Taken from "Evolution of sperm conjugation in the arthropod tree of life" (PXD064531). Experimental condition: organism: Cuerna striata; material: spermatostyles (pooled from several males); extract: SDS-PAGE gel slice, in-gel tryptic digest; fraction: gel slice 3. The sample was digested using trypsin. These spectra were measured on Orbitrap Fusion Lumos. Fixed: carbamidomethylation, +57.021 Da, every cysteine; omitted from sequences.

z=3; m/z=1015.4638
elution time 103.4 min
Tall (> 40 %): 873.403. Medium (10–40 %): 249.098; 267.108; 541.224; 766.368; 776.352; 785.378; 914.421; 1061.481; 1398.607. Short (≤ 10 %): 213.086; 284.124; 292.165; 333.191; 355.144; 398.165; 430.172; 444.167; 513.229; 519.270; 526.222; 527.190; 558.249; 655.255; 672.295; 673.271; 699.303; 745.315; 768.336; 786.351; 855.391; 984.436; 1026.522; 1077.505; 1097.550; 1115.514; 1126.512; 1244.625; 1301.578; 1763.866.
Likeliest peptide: YKYPPFSENIEFMPDANQPPCWWK (fairly high)
Mods: only the fixed ones; Chemical formula: C144H194N32O38S2; Monoisotopic mass: 3043.3673 Da; Mass error: +0.7 ppm; Bond coverage: 9 of 23; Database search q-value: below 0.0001; Protein: Uncharacterized protein (g.7418, A0A1B6GGH0); Order taken from the database: Y1-K2, Y3-N9, I10-M13, D15-A16, N17-Q18, P20-C21, W23-K24
Assignments:
213.086: internal-PD
284.124: internal-PDA
292.165: b2+
333.191: y2+
355.144: internal-PPC
398.165: internal-PDAN
444.167: internal-PCW
519.270: y3+
526.222: internal-PDANQ
541.224: internal-PPCW
558.249: y8++
672.295: internal-PPFSEN
776.352: y5+
873.403: y6+
984.436: y7-NH3+
1077.505: b18-H2O++
1115.514: y8+
1126.512: b9+
1301.578: y10+
1398.607: y11+